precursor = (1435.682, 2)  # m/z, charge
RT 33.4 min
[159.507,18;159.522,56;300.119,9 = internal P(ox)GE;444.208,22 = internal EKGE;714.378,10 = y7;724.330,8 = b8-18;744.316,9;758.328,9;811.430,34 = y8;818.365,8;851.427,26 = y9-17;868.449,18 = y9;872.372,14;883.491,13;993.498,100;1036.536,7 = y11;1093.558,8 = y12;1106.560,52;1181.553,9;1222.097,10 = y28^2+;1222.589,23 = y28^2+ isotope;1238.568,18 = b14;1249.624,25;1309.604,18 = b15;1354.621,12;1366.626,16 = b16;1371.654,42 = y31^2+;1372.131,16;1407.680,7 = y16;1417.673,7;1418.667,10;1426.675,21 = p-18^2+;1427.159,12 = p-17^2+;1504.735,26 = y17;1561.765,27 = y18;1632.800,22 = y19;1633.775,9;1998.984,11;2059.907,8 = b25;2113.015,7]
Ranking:
  GAP(ox)GEKGEGGP(ox)P(ox)GVAGPP(ox)GGSGPAGPP(ox)GP(ox)QGVK 0.35

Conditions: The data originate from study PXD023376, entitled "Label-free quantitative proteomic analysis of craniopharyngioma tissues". The sample comes from Homo sapiens. Label-free proteomic comparison of the two craniopharyngioma subtypes, adamantinomatous (ACP) and papillary (PCP), using frozen tumor tissue. Six ACP and six PCP tumors were each analysed by single-run LC-MS/MS to find subtype-associated protein changes. Protease used: trypsin. Spectra were acquired by HCD fragmentation; the instrument was Q Exactive Plus.